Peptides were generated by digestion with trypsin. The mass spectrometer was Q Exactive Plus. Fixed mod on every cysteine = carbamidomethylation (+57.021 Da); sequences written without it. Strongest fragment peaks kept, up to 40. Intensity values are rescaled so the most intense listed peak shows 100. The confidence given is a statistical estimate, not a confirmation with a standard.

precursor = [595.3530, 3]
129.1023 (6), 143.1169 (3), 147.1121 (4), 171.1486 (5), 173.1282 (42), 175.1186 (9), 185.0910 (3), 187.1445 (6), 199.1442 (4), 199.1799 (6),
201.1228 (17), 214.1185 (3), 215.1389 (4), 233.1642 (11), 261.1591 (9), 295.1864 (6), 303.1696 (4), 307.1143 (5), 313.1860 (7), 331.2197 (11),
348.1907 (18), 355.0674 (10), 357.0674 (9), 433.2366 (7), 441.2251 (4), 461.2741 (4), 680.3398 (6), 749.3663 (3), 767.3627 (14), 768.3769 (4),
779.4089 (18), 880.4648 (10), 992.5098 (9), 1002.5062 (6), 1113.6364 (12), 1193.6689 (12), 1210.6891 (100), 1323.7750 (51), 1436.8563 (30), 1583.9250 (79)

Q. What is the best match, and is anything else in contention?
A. SIFILPPSKIELDRR (near certain, 99%)

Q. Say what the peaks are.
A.
- 1210.6891: y10
- 1583.9250: y13
- 1323.7750: y11
- 173.1282: a2
- 1436.8563: y12
- 348.1907: b3
- 201.1228: b2
- 1193.6689: y10-NH3
- 1113.6364: y9
- 331.2197: y2
- 233.1642: internal-IF-CO
- 261.1591: internal-IF
- 175.1186: y1
- 313.1860: internal-PSK
- 461.2741: b4
- 185.0910: internal-PS